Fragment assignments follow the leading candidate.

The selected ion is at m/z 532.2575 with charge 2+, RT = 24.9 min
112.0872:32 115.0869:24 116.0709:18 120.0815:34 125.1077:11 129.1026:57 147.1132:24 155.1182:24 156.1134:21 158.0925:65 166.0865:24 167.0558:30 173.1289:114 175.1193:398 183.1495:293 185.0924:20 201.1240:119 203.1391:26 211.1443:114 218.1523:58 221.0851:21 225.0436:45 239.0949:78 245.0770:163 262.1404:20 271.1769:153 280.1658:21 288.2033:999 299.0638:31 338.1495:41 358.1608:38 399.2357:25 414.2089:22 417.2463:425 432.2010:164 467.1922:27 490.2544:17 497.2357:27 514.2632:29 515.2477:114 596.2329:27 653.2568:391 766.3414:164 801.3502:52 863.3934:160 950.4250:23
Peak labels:
- R-NH3 immonium, 112.0872
- y1-NH3, 158.0925
- a2, 173.1289
- y1, 175.1193
- b2, 201.1240
- b3-H2O, 280.1658
- y2, 338.1495
- y7²⁺, 432.2010
- y3, 467.1922
- y4, 596.2329
- y5, 653.2568
- y6, 766.3414
- y7, 863.3934
- y8, 950.4250
Best candidate: LSPLGEEM[Dioxidation]R
Probability correct: 0.90
Alternative assignments: nothing close
Mods: dioxidation on M8
Chemical formula: C43H74N12O17S
Bond coverage: 8 of 8
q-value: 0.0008
Species: Homo sapiens
Neutral mass: 1062.500 Da
Residues the ladder does not order: none

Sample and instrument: Origin (species): Homo sapiens. Experimental condition: material: HDL from plasma; clinical group: healthy control (potential kidney donor). Digestion was done with trypsin. The peptides were measured on Q Exactive.